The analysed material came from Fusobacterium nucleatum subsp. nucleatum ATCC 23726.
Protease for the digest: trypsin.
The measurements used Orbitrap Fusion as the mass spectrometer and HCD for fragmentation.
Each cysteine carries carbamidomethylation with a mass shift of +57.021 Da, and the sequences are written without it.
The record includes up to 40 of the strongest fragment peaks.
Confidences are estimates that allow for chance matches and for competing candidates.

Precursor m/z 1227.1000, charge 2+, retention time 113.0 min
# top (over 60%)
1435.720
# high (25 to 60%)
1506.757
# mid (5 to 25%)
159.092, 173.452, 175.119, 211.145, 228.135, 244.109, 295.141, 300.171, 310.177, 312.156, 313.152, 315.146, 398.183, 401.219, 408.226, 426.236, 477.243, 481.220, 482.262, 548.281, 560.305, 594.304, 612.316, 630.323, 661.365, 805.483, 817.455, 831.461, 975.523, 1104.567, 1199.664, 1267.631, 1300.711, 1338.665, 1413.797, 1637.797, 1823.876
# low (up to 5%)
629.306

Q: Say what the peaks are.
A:
y1 175.12
y5 477.24
y6 548.28
y7 661.37
y9 817.46
y11 975.52
y12 1104.57
y13 1267.63
y14 1338.67
y15 1435.72
y16 1506.76
y17 1637.80
y18 1823.88
b2 244.11
b3 315.15
b6 630.32
b4-H2O 398.18
b6-H2O 612.32
int(LW) 300.17
int(TLW) 401.22
W immonium 159.09

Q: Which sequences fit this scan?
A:
#1 WGATTLWMAPAYEGTGVIAGSASR [0.99]

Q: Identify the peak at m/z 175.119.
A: The ion at m/z 175.119 is y1, corresponding to the last residue (R), charge 1+.

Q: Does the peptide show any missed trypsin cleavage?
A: Missed sites: 0.